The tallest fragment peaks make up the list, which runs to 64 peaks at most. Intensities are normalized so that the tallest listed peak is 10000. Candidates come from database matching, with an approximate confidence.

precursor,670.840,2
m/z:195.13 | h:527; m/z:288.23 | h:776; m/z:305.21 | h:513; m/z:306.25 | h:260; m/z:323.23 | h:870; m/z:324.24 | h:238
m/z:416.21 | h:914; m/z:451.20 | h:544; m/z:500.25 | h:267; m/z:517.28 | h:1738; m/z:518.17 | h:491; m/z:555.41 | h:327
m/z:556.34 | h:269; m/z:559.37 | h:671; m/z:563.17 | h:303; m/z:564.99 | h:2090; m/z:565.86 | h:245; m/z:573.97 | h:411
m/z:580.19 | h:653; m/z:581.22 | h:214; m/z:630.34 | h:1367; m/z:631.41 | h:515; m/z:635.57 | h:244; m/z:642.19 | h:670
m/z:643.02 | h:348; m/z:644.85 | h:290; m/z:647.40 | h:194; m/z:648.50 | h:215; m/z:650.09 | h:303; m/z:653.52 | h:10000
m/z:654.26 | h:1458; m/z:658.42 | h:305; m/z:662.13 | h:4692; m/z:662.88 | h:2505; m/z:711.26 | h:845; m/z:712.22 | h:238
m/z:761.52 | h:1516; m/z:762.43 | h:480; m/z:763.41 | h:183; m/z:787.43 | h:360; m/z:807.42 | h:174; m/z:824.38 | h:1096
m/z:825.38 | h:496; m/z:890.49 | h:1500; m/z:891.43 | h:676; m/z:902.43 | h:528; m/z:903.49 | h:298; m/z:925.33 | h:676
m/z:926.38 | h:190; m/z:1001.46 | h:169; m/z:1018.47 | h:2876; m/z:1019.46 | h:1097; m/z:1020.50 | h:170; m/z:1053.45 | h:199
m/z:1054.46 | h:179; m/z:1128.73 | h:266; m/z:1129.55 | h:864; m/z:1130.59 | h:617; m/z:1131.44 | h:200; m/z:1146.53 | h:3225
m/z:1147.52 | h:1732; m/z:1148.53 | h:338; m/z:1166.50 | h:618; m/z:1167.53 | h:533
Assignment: GHQQEMLTQIR - 99%
Modifications: none
Chemical formula: C55H93N19O18S
Matched intensity: 63%
Bonds covered: 9 of 10
Neutral mass: 1339.665 Da
Order taken from the database: G1-H2
Fragment assignments:
662.13,p-H2O²⁺
1146.53,y9
1018.47,y8
564.99,y9-H2O²⁺
517.28,y4
1147.52,y9 13C
761.52,y6
890.49,y7
630.34,y5
1019.46,y8 13C
824.38,b7
416.21,y3
323.23,b3
1129.55,y9-NH3
711.26,b6
288.23,y2
891.43,y7 13C
925.33,b8
580.19,b5
1166.50,b10
1130.59,y9-NH3 13C
451.20,b4
1167.53,b10 13C
195.13,b2
631.41,y5 13C
305.21,b3-H2O
825.38,b7 13C
518.17,y4 13C
762.43,y6 13C
563.17,b5-NH3
500.25,y4-NH3
712.22,b6 13C
581.22,b5 13C
1053.45,b9
926.38,b8 13C
1001.46,y8-NH3

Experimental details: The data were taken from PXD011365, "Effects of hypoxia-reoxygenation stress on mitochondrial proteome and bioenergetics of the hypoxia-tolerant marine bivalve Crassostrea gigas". Organism of origin: Magallana gigas. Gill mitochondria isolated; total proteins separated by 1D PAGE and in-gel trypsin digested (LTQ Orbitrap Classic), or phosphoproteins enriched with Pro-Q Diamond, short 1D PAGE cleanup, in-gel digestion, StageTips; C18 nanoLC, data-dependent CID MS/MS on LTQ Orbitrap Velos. The sample: material: gill mitochondria; extract: phosphoprotein-enriched mitochondrial proteins. The digestion used trypsin. Fragment m/z values are accurate only to about 0.5.